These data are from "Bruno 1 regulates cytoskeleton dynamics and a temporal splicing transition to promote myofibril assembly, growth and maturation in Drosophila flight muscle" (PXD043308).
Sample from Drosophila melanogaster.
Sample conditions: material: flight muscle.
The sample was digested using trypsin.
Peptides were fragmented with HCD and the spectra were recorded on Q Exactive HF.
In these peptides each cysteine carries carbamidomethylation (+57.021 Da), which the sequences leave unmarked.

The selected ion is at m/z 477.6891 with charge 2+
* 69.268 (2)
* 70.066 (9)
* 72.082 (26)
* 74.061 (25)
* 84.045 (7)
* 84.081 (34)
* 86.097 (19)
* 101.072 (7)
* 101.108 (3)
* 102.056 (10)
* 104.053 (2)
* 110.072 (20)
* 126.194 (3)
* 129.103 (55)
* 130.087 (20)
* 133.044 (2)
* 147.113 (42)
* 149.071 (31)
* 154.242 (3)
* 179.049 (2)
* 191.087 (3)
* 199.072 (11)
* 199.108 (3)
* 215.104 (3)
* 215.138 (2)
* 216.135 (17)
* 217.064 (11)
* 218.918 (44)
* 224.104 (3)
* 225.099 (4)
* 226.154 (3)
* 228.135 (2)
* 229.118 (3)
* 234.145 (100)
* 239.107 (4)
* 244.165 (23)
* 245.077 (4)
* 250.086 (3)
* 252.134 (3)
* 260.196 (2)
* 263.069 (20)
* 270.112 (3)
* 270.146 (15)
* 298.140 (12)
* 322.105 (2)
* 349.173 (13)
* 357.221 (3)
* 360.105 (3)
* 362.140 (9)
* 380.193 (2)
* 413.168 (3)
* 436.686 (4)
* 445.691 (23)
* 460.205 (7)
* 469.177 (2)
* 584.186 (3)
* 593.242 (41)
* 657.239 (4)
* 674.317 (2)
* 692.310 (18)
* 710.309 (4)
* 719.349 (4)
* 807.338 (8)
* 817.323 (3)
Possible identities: {"M[+15.9949]DVDEDSK": "confident, 99%"}
Formula: C36H59N9O19S; Calculated mass: 953.3648 Da; Error: -1.2 ppm; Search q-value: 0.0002; Protein match: 26S proteasome non-ATPase regulatory subunit 1 (Rpn2, Q9V3P6); Protein positions: 869-876; Observed mass: 953.364 Da
Identified fragments:
- immonium V, 72.082
- immonium E-H2O, 84.045
- immonium K-NH3, 84.081
- immonium K, 101.108
- immonium E, 102.056
- immonium M, 104.053
- y(1)-H2O, 129.103
- y(1)-NH3, 130.087
- y(1), 147.113
- b(2)-CH4SO, 199.072
- internal DV, 215.104
- y(2)-H2O, 216.135
- y(2), 234.145
- internal DE, 245.077
- b(2), 263.069
- b(3)-CH4SO, 298.140
- y(3), 349.173
- internal DED, 360.105
- b(3), 362.140
- b(4)-CH4SO, 413.168
- prec-CH4SO²⁺, 445.691
- y(4)-H2O, 460.205
- prec-NH3²⁺, 469.177
- y(5), 593.242
- b(6)-CH4SO, 657.239
- y(6), 692.310
- y(7), 807.338